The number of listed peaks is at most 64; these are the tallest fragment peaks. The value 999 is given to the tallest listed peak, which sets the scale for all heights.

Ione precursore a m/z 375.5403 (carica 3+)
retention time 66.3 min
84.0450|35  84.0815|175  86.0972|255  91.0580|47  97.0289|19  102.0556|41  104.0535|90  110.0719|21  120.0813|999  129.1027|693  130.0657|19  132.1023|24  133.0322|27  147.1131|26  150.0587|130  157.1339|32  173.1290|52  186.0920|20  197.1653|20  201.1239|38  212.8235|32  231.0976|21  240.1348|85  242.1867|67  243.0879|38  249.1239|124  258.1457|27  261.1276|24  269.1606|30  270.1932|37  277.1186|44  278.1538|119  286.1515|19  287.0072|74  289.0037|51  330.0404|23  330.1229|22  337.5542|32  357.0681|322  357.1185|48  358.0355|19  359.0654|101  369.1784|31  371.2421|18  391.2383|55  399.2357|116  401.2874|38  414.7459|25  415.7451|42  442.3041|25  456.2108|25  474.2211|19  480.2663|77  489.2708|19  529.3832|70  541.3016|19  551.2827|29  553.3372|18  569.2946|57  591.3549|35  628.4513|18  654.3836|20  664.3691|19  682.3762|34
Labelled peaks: 150.0587 = y1; 278.1538 = y2; 391.2383 = y3; 591.3549 = y5; 489.2708 = y8 2+; 277.1186 = b2; 261.1276 = y2-NH3; 415.7451 = y7-H2O 2+; 480.2663 = y8-H2O 2+; 249.1239 = a2; 173.1290 = internal SI-CO; 201.1239 = internal SI; 240.1348 = internal EK-H2O; 242.1867 = internal IK; 258.1457 = internal EK; 442.3041 = internal KSII; 474.2211 = internal EEKS; 84.0450 = immonium E-H2O; 84.0815 = immonium K-NH3; 86.0972 = immonium L/I; 102.0556 = immonium E; 104.0535 = immonium M; 120.0813 = immonium F
Ranked matches:
#1 FEEKSIIKM | almost certain, 99%
PTMs: none | Chemical formula: C51H85N11O15S | Theoretical neutral mass: 1123.5947 Da | Mass error: +3.9 ppm | Intensity explained: 52% | Bond coverage: 6 of 8 | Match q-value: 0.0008 | Protein's organism: Homo sapiens | Order not shown by the fragments: E3-K4, S5-I6

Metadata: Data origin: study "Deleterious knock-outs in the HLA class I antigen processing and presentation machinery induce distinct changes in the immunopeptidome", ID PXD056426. The sample was sourced from Homo sapiens. No digest: the peptides were measured without adding a protease. The mass spectrometer used was Q Exactive HF, with HCD as the fragmentation method.